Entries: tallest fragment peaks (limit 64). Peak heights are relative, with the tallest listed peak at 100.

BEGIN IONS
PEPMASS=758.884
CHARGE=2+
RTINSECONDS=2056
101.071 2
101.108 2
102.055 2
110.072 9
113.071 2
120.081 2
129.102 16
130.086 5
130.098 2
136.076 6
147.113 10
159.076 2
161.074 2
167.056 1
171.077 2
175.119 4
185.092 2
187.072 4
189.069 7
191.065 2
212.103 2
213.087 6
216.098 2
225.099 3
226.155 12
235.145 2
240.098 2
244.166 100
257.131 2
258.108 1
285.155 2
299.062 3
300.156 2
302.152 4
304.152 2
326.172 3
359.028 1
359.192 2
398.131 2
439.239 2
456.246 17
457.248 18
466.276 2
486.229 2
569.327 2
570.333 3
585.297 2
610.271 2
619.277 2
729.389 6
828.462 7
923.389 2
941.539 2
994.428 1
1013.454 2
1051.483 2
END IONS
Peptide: GESSTNIVGQSNVPK
Est. probability: 90%
Modifications: none; Molecular formula: C62H105N19O25; Intensity explained: 56%; Neutral mass: 1515.753 Da; Order not shown by the fragments: G1-E2, S3-N6, G9-V13
Identified fragments: 244.166 y(2), 129.102 y(1)-H2O, 226.155 y(2)-H2O, 147.113 y(1), 828.462 y(8), 729.389 y(7), 130.086 y(1)-NH3, 187.072 b(2), 101.108 Imm-K, 216.098 TN internal, 102.055 Imm-E, 101.071 Imm-Q, 159.076 a(2), 285.155 VGQ internal, 941.539 y(9)

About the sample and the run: Material from Drosophila melanogaster was analysed. Enzyme: trypsin. Note that the data were acquired on Q Exactive with HCD fragmentation.